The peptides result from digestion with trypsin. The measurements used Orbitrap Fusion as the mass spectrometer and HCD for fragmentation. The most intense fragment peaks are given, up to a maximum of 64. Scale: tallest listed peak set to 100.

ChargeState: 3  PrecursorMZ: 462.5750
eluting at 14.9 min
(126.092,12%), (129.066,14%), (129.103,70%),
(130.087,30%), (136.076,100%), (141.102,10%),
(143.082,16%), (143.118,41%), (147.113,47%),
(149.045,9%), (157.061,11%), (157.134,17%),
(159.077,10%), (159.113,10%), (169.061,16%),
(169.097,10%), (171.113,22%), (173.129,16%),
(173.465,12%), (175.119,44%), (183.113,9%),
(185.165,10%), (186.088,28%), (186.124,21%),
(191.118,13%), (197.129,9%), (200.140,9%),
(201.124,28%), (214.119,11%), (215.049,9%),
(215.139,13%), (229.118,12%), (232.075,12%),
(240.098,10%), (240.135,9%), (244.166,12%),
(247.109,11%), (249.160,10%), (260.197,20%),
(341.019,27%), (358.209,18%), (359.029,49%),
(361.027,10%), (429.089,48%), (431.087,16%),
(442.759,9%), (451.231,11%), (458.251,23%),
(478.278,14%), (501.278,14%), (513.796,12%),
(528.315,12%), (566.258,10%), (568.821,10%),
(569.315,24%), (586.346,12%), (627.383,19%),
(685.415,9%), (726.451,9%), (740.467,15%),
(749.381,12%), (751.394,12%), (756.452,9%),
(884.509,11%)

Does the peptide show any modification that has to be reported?
Yes, as follows: carbamidomethylation on C2.

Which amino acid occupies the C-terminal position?
It is arginine (R).

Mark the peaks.
175.119 y1 +R, 458.251 y3 +PW, 586.346 y4 +K, 685.415 y5 +V, 756.452 y6 +A, 884.509 y8 +GA, 442.759 y8 2+, 478.278 y9 2+ +A, 513.796 y10 2+ +A, 232.075 b2 +AC[+57.0215], 569.315 y4-NH3

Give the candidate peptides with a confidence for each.
AC[+57.0215]QAAGAAVKPWR (near certain)

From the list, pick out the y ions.
y1, y3, y4, y5, y6, y8, y9 and y10.

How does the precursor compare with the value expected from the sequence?
Theoretical m/z = 462.5751, thus error = -0.2 ppm.

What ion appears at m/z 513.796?
The ion y10 2+ gives the peak at m/z 513.796; it corresponds to the last 10 residues (AAGAAVKPWR), charge 2+.

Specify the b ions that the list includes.
b2.